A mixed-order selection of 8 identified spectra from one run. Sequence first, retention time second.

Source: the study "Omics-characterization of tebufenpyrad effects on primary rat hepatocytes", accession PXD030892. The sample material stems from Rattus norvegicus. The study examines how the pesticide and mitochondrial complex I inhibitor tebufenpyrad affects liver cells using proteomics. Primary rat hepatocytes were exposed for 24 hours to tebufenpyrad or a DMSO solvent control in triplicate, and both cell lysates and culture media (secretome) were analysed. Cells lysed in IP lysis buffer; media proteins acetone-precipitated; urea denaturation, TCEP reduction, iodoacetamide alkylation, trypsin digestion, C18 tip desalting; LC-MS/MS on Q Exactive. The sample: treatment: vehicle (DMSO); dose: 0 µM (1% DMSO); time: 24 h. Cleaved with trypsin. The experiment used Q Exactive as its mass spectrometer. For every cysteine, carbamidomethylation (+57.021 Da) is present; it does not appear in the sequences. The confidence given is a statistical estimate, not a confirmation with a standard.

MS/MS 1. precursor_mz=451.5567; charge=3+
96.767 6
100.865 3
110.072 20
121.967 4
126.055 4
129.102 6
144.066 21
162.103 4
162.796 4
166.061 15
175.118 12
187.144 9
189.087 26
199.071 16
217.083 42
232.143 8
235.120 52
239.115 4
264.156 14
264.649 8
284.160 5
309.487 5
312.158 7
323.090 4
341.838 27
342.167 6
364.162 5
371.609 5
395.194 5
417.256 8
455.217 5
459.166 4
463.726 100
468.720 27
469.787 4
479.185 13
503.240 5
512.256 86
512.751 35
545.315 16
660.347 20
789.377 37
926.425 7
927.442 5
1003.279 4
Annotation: y1 at 175.118; y2 at 232.143; y4 at 417.256; y5 at 545.315; y6 at 660.347; y7 at 789.377; y7²⁺ at 395.194; y8²⁺ at 463.726; y9²⁺ at 512.256; y9³⁺ at 341.838; b2 at 217.083; y5-NH3²⁺ at 264.649; y8-NH3²⁺ at 455.217; y9-H2O²⁺ at 503.240; b2-H2O at 199.071; b3-H2O at 312.158; a2 at 189.087; internal-PH at 235.120; internal-PHE at 364.162; internal-PHED at 479.185; H immonium at 110.072
Best match: DTLPHEDQGKGR
How sure: very strong
Eluted at 3.3 min

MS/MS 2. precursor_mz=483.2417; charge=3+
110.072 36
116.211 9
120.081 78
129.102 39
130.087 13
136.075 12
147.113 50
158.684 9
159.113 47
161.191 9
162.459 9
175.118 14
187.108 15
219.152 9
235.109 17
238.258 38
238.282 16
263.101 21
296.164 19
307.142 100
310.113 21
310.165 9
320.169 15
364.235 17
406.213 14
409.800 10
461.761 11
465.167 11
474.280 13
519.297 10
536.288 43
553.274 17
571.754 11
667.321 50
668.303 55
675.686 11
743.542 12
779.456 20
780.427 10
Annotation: y1 at 147.113; y2 at 307.142; y3 at 406.213; y4 at 553.274; y5 at 668.303; b3 at 364.235; b5 at 536.288; b6 at 667.321; y1-H2O at 129.102; y1-NH3 at 130.087; internal-DF-CO at 235.109; internal-DF at 263.101; internal-HGD at 310.113; H immonium at 110.072; F immonium at 120.081
Best match: ILHGDMIDFVCK
How sure: very strong
Eluted at 46.2 min

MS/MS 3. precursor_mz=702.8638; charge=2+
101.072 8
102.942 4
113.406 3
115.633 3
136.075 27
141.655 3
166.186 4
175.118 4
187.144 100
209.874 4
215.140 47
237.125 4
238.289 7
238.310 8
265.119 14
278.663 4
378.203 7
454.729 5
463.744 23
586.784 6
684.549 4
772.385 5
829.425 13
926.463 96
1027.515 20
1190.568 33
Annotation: y1 at 175.118; y6 at 772.385; y7 at 829.425; y8 at 926.463; y8²⁺ at 463.744; y9 at 1027.515; y10 at 1190.568; b2 at 215.140; b3 at 378.203; y8-H2O²⁺ at 454.729; y10-H2O²⁺ at 586.784; a2 at 187.144; internal-YT at 265.119; Y immonium at 136.075
Best match: TIYTPGSTVFYR
How sure: very strong
Eluted at 44.6 min

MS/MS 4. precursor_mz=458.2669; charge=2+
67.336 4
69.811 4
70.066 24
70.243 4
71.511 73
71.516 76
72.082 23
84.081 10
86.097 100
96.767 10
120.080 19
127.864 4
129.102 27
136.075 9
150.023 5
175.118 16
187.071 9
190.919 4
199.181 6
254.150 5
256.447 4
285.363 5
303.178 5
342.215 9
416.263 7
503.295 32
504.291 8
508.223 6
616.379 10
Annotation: y1 at 175.118; y2 at 303.178; y3 at 416.263; y4 at 503.295; y5 at 616.379; b2 at 187.071; L/I immonium at 86.097
Best match: EGLLSLQR
How sure: very strong
Eluted at 37.7 min

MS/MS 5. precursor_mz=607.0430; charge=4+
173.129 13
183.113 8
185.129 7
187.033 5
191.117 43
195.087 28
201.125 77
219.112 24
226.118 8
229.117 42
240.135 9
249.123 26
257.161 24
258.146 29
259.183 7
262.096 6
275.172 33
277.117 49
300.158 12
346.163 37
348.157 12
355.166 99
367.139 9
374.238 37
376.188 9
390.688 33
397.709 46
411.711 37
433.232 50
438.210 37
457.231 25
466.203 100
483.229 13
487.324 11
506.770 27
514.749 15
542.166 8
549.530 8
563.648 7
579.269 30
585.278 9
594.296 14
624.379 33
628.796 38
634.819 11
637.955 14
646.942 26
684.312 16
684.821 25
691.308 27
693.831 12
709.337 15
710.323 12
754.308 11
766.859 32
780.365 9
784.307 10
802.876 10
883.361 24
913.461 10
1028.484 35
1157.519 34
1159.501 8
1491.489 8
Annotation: y2 at 275.172; y3 at 374.238; y4 at 487.324; y5 at 624.379; y7 at 913.461; y7²⁺ at 457.231; y8 at 1028.484; y8²⁺ at 514.749; y9 at 1157.519; y9²⁺ at 579.269; y10²⁺ at 628.796; y12²⁺ at 766.859; b2 at 195.087; b4 at 367.139; b5 at 466.203; b6 at 594.296; b7 at 709.337; b7²⁺ at 355.166; b8²⁺ at 411.711; b11²⁺ at 585.278; b12²⁺ at 634.819; b17³⁺ at 646.942; y2-H2O at 257.161; y2-NH3 at 258.146; y11-H2O²⁺ at 684.312; y11-NH3²⁺ at 684.821; b7-H2O at 691.308; b7-H2O²⁺ at 346.163; a5 at 438.210; internal-IA at 185.129; internal-AF-CO at 191.117; internal-DI-CO at 201.125; internal-AF at 219.112; internal-DI at 229.117; internal-FE-CO at 249.123; internal-FE at 277.117; internal-DIA at 300.158; internal-AFE at 348.157; internal-FEV at 376.188; internal-DCEH at 542.166
Best match: HGDGVKDIAFEVEDCEHIVQK
How sure: very strong
Eluted at 43.7 min

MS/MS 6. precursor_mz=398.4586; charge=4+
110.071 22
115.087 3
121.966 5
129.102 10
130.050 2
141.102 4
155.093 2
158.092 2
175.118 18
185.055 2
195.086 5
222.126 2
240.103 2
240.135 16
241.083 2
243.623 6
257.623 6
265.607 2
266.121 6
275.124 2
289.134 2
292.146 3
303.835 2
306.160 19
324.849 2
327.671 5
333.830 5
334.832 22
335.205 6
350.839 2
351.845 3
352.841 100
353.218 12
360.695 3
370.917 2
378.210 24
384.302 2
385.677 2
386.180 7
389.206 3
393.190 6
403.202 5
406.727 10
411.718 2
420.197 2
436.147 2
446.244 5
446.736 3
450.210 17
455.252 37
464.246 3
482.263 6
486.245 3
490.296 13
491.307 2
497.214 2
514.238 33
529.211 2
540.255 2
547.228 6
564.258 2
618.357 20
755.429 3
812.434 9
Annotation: y1 at 175.118; y4 at 490.296; y5 at 618.357; y6 at 755.429; y6²⁺ at 378.210; y7 at 812.434; y7²⁺ at 406.727; y8²⁺ at 455.252; y8³⁺ at 303.835; b3 at 386.180; b4 at 514.238; b4²⁺ at 257.623; y1-NH3 at 158.092; y8-H2O²⁺ at 446.244; y8-NH3²⁺ at 446.736; y9-NH3²⁺ at 482.263; b4-NH3 at 497.214; a4 at 486.245; internal-GH at 195.086; internal-PGHQ at 420.197; H immonium at 110.071
Best match: DNRQPAPGHQTTLR
How sure: very strong
Eluted at 5.0 min

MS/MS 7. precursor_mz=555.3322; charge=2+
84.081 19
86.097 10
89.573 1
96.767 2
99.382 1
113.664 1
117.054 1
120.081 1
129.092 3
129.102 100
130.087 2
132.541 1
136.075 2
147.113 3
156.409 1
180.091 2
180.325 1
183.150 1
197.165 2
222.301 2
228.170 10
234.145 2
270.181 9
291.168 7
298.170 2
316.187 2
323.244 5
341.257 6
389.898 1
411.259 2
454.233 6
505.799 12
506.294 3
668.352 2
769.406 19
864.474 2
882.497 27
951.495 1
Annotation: y1 at 147.113; y2 at 234.145; y3 at 291.168; y4 at 454.233; y6 at 668.352; y7 at 769.406; y8 at 882.497; y9²⁺ at 505.799; b2 at 228.170; b3 at 341.257; y1-H2O at 129.102; y1-NH3 at 130.087; y8-H2O at 864.474; b3-H2O at 323.244; internal-TIT at 316.187; K-NH3 immonium at 84.081; L/I immonium at 86.097; Y immonium at 136.075
Best match: VKLTITYGSK
How sure: very strong
Eluted at 29.3 min

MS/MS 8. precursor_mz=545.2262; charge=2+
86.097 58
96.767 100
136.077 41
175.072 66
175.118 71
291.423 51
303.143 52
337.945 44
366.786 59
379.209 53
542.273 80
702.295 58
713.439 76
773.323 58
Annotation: y1 at 175.118; y3 at 379.209; y4 at 542.273; y5 at 702.295; a2 at 175.072; Y immonium at 136.077
Best match: DSNACYGFR
How sure: very strong
Eluted at 22.2 min